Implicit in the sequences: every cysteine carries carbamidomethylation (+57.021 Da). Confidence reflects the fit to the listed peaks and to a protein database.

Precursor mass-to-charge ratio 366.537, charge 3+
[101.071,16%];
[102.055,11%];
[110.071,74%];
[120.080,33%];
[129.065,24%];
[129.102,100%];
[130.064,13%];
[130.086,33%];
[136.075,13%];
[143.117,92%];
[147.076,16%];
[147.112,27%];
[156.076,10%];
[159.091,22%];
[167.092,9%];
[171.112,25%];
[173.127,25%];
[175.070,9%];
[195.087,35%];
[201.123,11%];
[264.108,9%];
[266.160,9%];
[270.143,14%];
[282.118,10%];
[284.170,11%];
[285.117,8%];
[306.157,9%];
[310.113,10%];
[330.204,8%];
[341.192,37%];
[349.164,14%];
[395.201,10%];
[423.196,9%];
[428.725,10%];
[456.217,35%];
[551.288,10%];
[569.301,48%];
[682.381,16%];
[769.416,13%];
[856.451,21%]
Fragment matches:
y1 +K: 147.112
y2 +H: 284.170
y3 +G: 341.192
y4 +D: 456.217
y5 +L: 569.301
y6 +L: 682.381
y7 +S: 769.416
y8 +S: 856.451
y8++: 428.725
b2 +AG: 129.065
y1-H2O: 129.102
y1-NH3: 130.086
y2-H2O: 266.160
y5-H2O: 551.288
a2: 101.071
int(GI-CO): 143.117
int(SS-CO): 147.076
int(GH-CO): 167.092
int(GI): 171.112
int(IS-CO): 173.127
int(SS): 175.070
int(GH): 195.087
int(IS): 201.123
int(DGH): 310.113
int(LDGH): 423.196
imm(H): 110.071
Candidates:
  AGISSLLDGHK | 99%
Explained intensity: 80%
Bond coverage: 9 of 10
Stretches of unproven order: A1-G2

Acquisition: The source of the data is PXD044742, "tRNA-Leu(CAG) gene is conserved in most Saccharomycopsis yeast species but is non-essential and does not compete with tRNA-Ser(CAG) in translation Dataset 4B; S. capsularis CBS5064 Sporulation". Sample: Saccharomycopsis capsularis. Experimental condition: strain: CBS 5064; material: cells; treatment: sporulation conditions; medium: YM agar; time: 24 days at 25 °C. Enzymatic digestion was performed using trypsin. Fragment spectra were generated by HCD and measured on Q Exactive.